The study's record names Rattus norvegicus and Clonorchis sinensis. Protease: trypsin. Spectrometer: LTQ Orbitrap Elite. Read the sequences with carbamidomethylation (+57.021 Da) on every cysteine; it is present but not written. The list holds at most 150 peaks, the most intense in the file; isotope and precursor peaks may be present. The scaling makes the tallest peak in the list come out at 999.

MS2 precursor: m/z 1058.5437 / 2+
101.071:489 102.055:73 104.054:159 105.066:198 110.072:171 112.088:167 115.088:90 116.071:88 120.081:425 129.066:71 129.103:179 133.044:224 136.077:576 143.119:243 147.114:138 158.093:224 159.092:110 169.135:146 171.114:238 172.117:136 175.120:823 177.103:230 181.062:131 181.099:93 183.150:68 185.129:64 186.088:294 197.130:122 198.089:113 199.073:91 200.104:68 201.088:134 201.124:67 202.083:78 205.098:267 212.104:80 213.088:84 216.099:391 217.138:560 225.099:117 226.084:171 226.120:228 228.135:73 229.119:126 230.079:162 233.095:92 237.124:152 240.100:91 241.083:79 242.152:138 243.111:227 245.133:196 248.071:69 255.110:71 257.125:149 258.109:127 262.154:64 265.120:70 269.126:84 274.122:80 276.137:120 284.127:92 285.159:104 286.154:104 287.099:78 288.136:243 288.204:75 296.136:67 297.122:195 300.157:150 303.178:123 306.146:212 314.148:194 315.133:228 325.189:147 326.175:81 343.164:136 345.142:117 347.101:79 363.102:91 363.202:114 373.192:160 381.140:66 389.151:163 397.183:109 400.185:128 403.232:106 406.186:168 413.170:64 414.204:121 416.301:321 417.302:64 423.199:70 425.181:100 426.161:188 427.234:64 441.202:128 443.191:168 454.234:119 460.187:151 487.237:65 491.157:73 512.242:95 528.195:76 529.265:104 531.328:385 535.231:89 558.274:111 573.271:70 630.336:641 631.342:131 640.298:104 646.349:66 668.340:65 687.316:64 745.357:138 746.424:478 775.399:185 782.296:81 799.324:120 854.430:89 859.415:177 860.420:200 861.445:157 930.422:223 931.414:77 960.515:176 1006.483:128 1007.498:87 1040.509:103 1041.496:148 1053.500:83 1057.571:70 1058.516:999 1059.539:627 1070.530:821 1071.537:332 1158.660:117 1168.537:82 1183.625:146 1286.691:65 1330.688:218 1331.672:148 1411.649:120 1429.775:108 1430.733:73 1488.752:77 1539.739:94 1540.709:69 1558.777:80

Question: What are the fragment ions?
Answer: imm(Q) 101.071, imm(E) 102.055, imm(M) 104.054, imm(R-NH3) 112.088, imm(F) 120.081, y1-NH3 158.093, y1 175.120, a2 217.138, b2 245.133, y2-NH3 286.154, int NAE-H2O 297.122, int AEV 300.157, y2 303.178, int QNA 314.148, int NAE 315.133, int PVE 326.175, b3 373.192, int NAEV 414.204, int IQNA 427.234, int PVED 441.202, int QNAE 443.191, b4 487.237, int PVEDA 512.242, b5 558.274, y5 630.336, y5 isotope 631.342, int PVEDAQ 640.298, b6 687.316, y6 745.357, y9-NH3 1053.500, y9 1070.530, y9 isotope 1071.537, y10 1183.625, y11 1330.688, y13 1558.777

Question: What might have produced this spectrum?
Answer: MIQNAEVFIPVEDAQQQR
Match probability: 0.99

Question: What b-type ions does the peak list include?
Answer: b2, b3, b4, b5 and b6.

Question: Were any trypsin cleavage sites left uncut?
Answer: No.

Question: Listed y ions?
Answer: y1, y2, y5, y6, y9, y10, y11 and y13.

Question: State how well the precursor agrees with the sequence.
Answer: Taking 1058.5282 as the calculated m/z, the error equals +14.6 ppm.